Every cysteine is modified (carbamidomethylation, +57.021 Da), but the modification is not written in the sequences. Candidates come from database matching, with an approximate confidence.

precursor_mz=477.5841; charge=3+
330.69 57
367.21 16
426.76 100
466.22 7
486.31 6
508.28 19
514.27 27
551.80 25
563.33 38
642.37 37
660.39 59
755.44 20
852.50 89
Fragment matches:
426.76	y7 2+
852.50	y7
642.37	y5
514.27	y4
551.80	y9 2+
755.44	y6
508.28	y8 2+
486.31	internal PIKF
Peptide: NDVSYPIKFYGK
Confidence in the match: very strong, 99%
Elemental formula: C68H99N15O19
Mass error: +4.4 ppm
Bond coverage: 6 of 11
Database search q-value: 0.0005
Neutral mass: 1429.730 Da

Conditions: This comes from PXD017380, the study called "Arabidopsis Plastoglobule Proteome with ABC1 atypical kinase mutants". Sample organism: Arabidopsis thaliana. Experimental condition: strain: Col-0; time: 2.5 weeks growth; medium: soil, 16 hour photoperiod. Protein cleavage by trypsin. Data acquired on Q Exactive.